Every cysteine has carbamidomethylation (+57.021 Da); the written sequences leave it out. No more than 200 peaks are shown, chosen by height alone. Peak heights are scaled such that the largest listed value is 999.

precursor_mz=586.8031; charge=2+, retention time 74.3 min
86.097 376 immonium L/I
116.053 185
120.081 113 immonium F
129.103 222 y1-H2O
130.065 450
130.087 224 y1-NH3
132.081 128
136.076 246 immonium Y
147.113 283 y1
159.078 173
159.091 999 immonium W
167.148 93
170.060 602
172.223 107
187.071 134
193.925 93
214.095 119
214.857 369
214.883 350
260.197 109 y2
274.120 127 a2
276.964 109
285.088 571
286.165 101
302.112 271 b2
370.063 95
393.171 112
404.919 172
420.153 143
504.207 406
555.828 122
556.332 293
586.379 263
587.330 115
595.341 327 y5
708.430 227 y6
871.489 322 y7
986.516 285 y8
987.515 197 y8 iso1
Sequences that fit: {"WDYIFSTIK": "99%"}
Cleavages seen: 6 of 8
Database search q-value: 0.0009
Observed mass: 1171.592 Da
Order taken from the database: F5-T7

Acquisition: The sample is from Saccharomyces cerevisiae. The sample: strain: VBD2070; material: meiotic cells; genotype: ndt80 deletion, Exo1-TAP, inducible CDC5; treatment: CDC5 induction; time: 8 h 15 min in meiosis (1 h 15 min after CDC5 induction); medium: sporulation medium; extract: Exo1-TAP pull-down, excised gel band. The peptides result from digestion with trypsin. Acquisition: HCD on Q Exactive HF-X.